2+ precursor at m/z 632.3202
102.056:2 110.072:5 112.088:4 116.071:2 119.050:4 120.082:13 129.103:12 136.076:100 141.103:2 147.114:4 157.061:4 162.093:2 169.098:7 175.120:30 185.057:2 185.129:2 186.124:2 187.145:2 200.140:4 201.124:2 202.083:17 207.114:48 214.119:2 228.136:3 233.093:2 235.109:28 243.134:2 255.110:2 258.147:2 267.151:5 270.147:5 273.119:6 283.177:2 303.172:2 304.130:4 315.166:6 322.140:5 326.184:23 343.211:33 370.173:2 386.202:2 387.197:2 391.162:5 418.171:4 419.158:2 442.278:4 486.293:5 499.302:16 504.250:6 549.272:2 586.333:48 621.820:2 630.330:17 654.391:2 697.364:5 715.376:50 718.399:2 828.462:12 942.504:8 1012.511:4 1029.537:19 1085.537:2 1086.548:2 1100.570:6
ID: YASNLESGVPAR - 99%
Modifications: none
Molecular formula: C54H86N16O19
Mass error: +0.3 ppm
Matched intensity: 81%
Cleavages seen: 10 of 11
Precursor neutral mass: 1262.626 Da
Ions assigned: 102.056 -> imm E, 112.088 -> imm R-17, 136.076 -> imm Y, 141.103 -> int. PA-28, 169.098 -> int. PA, 175.120 -> y1, 200.140 -> int. NL-28, 202.083 -> int. SN, 207.114 -> a2, 228.136 -> int. NL, 235.109 -> b2, 243.134 -> int. LE, 255.110 -> int. ASN-18, 273.119 -> int. ASN, 304.130 -> b3-18, 315.166 -> int. SNL, 322.140 -> b3, 326.184 -> y3-17, 343.211 -> y3, 418.171 -> b4-18, 419.158 -> b4-17, 442.278 -> y4, 499.302 -> y5, 549.272 -> b5, 586.333 -> y6, 697.364 -> y7-18, 715.376 -> y7, 828.462 -> y8, 942.504 -> y9, 1012.511 -> y10-17, 1029.537 -> y10, 1100.570 -> y11

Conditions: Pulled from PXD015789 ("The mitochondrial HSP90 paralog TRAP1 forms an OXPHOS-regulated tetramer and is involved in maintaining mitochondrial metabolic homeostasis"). Sampled organism(s): Homo sapiens. The sample: strain: HEK293T; material: mitochondrial lysate pull-down; treatment: bait: TRAP1 E115A/R402A (low ATPase). Enzymatic digestion was performed using trypsin. Instrument and fragmentation method: Q Exactive, HCD.